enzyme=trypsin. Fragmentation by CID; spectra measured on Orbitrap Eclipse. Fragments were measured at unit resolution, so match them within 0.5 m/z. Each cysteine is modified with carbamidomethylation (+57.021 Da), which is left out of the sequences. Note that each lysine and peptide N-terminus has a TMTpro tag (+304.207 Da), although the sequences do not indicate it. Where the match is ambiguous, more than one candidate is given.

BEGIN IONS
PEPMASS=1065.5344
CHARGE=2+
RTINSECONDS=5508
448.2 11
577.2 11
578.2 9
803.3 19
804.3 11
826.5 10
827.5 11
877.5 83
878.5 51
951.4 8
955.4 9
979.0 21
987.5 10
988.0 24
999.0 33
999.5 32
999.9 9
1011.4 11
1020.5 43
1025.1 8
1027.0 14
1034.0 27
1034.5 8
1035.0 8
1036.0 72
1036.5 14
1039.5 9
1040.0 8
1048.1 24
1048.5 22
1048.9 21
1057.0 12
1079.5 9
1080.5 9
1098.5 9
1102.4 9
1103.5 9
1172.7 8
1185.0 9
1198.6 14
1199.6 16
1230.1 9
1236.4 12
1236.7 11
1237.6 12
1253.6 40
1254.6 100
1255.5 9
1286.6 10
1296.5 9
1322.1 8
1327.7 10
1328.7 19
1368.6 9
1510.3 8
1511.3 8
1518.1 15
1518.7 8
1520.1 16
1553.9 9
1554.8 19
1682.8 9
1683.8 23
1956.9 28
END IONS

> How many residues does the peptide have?
Residues: 15.

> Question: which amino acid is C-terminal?
That is arginine (R).

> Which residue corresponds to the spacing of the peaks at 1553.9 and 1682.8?
The difference is 128.9, which corresponds to glutamate (E), residue mass 129.0.

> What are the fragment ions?
448.2 = y4; 577.2 = y5; 803.3 = y7; 804.3 = y7 isotope; 877.5 = b5; 878.5 = b5 isotope; 1253.6 = y10; 1327.7 = b8; 1368.6 = y11; 1553.9 = b10; 1682.8 = b11

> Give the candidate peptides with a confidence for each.
LCLADFFRPEESGER
Confidence: 0.99

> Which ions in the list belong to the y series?
y4, y5, y7, y10 and y11.

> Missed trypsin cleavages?
No site was missed.